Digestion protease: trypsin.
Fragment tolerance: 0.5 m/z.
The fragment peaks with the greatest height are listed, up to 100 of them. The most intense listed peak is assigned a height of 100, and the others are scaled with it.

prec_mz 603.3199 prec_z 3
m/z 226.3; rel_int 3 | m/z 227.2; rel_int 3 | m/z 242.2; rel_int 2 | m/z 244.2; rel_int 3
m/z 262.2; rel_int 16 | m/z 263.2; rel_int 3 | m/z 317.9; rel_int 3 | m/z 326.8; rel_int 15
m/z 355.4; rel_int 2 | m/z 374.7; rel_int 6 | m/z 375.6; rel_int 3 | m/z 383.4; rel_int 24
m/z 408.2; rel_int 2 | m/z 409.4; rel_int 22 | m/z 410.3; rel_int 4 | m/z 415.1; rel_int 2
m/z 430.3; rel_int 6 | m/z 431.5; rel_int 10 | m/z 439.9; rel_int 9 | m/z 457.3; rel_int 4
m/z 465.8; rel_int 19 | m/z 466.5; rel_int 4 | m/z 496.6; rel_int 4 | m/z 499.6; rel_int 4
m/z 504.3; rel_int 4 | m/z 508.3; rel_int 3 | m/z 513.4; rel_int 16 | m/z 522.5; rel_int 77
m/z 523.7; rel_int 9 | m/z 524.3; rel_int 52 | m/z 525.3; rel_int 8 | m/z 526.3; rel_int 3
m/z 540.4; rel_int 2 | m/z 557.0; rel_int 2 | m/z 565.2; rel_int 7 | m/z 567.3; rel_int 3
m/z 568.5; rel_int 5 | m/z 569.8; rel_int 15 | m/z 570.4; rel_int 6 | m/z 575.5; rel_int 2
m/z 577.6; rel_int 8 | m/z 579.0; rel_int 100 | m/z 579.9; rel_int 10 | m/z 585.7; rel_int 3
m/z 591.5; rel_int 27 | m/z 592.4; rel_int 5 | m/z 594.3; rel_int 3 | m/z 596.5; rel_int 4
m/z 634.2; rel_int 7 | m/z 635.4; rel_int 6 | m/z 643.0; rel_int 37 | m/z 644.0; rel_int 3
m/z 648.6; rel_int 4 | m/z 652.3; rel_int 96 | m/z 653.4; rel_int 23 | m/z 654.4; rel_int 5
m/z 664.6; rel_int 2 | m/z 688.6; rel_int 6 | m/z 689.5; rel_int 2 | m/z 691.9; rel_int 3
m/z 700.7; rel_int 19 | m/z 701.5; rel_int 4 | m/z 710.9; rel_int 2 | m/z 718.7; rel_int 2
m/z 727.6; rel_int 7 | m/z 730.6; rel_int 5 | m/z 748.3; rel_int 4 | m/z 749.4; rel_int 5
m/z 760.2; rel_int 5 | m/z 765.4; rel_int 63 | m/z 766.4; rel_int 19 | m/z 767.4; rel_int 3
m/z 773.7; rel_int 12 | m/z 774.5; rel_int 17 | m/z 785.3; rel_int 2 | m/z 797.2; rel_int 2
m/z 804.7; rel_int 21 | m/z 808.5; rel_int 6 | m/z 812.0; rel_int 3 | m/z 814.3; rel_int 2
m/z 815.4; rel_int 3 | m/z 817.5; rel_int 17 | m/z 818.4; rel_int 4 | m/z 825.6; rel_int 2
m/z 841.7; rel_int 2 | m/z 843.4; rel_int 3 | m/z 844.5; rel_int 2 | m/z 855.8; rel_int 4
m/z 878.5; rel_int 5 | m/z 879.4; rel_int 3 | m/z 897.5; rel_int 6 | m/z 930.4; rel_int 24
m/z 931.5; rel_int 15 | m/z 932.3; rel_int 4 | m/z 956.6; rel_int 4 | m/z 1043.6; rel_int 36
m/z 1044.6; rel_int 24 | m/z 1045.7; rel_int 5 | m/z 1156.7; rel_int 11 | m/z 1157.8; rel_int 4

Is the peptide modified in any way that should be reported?
None to report.

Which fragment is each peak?
579.0: b_10(2+), 652.3: y_5, 522.5: b_9(2+), 765.4: y_6, 524.3: y_4, 643.0: b_11(2+), 1043.6: b_9, 383.4: y_6(2+), 1044.6: b_9+i, 930.4: b_8, 653.4: y_5+i, 409.4: b_7(2+) or y_3, 804.7: y_13(2+), 700.7: b_12(2+), 766.4: y_6+i, 465.8: b_8(2+), 817.5: b_14(2+) or b_7, 262.2: y_2, 513.4: b_9-18(2+), 569.8: b_10-18(2+), 931.5: b_8+i, 326.8: y_5(2+), 1156.7: b_10, 439.9: y_7(2+), 525.3: y_4+i, 430.3: b_4, 878.5: y_7, 1157.8: b_10+i, 879.4: y_7+i

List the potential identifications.
SLTKEEELLLQDFSR (99%)

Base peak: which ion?
The signal at m/z 579.0 is annotated b_10(2+): the first 10 residues (SLTKEEELLL), charge 2+.

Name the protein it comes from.
Translocon-associated protein subunit gamma (CGI_10026012, K1QJW6), residues 11 to 25; it is shared, with other genes numbering 2.

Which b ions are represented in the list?
b4, b8, b9, b10, b11 and b12.

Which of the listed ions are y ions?
y2, y4, y5, y6, y7 and y13.